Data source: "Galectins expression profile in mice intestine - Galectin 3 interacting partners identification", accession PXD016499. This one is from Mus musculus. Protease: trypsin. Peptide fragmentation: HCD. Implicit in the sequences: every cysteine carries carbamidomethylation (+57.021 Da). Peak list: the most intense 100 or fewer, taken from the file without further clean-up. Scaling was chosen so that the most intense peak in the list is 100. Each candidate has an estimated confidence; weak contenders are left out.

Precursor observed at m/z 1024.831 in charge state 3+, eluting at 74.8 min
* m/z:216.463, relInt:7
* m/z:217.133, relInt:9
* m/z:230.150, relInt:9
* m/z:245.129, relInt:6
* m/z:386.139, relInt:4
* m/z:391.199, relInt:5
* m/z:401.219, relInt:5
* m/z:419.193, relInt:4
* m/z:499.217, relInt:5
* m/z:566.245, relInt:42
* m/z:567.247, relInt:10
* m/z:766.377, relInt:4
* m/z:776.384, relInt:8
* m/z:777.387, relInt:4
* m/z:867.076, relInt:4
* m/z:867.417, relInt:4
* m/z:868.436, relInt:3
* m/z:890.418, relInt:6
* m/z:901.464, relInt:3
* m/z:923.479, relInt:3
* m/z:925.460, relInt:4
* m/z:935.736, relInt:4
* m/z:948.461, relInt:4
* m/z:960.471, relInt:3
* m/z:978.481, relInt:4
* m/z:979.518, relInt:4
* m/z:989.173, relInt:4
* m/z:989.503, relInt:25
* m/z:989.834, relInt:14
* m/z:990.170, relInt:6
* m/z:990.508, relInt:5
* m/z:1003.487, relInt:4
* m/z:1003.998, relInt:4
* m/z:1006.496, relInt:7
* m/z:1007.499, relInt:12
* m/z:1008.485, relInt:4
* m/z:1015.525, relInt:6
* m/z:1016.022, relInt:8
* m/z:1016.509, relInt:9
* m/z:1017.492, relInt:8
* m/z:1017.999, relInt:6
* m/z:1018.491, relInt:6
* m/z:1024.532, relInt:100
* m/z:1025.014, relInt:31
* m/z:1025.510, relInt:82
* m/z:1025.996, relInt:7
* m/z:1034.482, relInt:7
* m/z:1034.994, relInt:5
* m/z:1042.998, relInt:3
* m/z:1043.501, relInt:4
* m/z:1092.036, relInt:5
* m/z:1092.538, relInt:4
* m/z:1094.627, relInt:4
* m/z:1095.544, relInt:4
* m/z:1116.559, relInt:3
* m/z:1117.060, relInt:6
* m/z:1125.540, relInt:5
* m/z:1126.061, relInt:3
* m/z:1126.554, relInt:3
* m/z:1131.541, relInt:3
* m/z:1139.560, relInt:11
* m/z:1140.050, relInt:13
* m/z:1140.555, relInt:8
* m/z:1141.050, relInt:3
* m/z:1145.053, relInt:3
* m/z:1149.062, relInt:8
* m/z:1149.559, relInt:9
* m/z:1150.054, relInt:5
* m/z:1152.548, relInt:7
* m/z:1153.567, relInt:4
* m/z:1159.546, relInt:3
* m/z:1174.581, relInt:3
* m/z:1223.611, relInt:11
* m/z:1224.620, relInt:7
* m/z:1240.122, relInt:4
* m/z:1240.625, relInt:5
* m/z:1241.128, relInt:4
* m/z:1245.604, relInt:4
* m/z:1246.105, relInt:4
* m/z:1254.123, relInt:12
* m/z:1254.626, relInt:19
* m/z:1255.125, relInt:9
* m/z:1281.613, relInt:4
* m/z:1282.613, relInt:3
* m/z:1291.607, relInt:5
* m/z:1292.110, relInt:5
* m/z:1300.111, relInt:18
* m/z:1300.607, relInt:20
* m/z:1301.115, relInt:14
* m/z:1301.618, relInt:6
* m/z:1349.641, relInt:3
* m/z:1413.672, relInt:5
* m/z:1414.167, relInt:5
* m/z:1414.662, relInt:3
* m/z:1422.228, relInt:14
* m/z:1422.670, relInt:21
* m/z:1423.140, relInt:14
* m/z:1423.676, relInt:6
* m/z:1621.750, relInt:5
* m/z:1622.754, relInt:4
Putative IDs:
* TKPFPWGDGNHTLFHNPHVNPLPTGYE, near certain
Modified residues: none | Molecular formula: C143H198N38O39 | Explained intensity: 34% | Taxon: Mus musculus | Measured neutral mass: 3071.471 Da | Specificity: one end was not made by the enzyme | Residues whose order the peaks leave open: T1-K2, P3-F4, P5-L13, F14-N16, P17-H18, P21-L22, P23-E27
Peak labels: 566.245 is y_5 | 776.384 is y_7 | 890.418 is y_8 | 989.503 is y_9 | 1223.611 is y_11 | 1621.750 is y_14 | 1300.111 is y_23(2+) | 230.150 is b_2 | 1092.036 is b_19(2+) | 1149.062 is b_20(2+) | 1254.123 is b_22(2+) | 978.481 is y_17-NH3(2+) | 1291.607 is y_23-NH3(2+) | 1413.672 is y_25-NH3(2+) | 1245.604 is b_22-NH3(2+) | 419.193 is int. PTGY | 567.247 is y_5 iso1 | 777.387 is y_7 iso1 | 990.508 is y_9 iso1 | 1092.538 is b_19(2+) iso1 | 1149.559 is b_20(2+) iso1 | 1150.054 is b_20(2+) iso2 | 1224.620 is y_11 iso1 | 1246.105 is b_22-NH3(2+) iso1 | 1254.626 is b_22(2+) iso1 | 1255.125 is b_22(2+) iso2 | 1292.110 is y_23-NH3(2+) iso1 | 1300.607 is y_23(2+) iso1 | 1301.115 is y_23(2+) iso2 | 1301.618 is y_23(2+) iso3 | 1414.167 is y_25-NH3(2+) iso1 | 1414.662 is y_25-NH3(2+) iso2 | 1622.754 is y_14 iso1